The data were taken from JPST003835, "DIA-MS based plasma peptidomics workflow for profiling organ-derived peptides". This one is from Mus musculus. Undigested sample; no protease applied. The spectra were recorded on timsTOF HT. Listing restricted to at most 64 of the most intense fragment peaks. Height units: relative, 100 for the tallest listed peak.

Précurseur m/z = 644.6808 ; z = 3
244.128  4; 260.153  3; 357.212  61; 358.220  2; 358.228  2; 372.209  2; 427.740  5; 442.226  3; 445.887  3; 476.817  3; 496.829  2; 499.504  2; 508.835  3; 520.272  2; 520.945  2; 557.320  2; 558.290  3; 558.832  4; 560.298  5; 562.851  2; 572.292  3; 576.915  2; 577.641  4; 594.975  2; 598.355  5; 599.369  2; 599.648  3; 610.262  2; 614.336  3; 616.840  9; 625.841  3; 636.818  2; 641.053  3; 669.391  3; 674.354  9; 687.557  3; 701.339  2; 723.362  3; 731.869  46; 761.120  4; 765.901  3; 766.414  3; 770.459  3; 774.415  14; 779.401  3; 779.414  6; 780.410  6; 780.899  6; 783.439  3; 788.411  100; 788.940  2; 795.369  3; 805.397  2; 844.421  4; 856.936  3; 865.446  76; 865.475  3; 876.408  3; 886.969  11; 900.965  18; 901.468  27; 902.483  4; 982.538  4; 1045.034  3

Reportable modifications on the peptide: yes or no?
The answer is no.

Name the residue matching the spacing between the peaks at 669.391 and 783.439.
The residue mass of asparagine (N) is 114.043, which matches the gap of 114.048.

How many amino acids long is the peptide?
20 residues in total.

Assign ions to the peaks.
357.21 (y4), 427.74 (b9(2+)), 560.30 (b12(2+)), 598.36 (b6), 616.84 (b13(2+)), 669.39 (b7), 674.35 (b14(2+)), 731.87 (b15(2+)), 766.41 (b8-NH3), 779.40 (b16-H2O(2+)), 783.44 (b8), 788.41 (b16(2+)), 844.42 (y18-NH3(2+)), 856.94 (b18-NH3(2+)), 865.45 (b18(2+)), 900.97 (b19(2+)), 901.47 (b19(2+) 13C), 982.54 (b11)

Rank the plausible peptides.
* KVADALANAAGHLDDLPGAL	secure